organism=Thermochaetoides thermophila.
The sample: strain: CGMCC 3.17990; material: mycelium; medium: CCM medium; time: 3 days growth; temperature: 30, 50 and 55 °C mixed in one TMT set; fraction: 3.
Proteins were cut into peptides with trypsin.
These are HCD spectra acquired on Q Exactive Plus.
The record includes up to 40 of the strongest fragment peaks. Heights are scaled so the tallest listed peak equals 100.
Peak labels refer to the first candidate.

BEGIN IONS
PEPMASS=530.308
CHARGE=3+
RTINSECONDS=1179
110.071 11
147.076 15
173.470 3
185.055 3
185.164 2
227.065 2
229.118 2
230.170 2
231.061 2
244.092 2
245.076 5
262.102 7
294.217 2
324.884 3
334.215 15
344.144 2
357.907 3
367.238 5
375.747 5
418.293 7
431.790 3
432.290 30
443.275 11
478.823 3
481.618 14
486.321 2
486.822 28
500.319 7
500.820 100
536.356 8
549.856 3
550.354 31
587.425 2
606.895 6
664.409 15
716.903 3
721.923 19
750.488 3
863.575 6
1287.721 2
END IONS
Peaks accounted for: 500.820 [b4++] | 550.354 [b5++] | 432.290 [b3++] | 721.923 [b8++] | 664.409 [b7++] | 147.076 [y1] | 110.071 [Imm-H] | 262.102 [y2] | 863.575 [b3] | 606.895 [b6++] | 375.747 [b2++] | 245.076 [y2-NH3] | 367.238 [b2-NH3++] | 750.488 [b2] | 344.144 [int. LDD] | 231.061 [int. DD] | 230.170 [intact tag] | 244.092 [y2-H2O] | 587.425 [b1] | 294.217 [b1++] | 229.118 [int. LD]
Best match: (tmt)-K(tmt)YLHVLDDQ 0.99
Share of listed intensity explained: 69%; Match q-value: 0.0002; Order taken from the database: none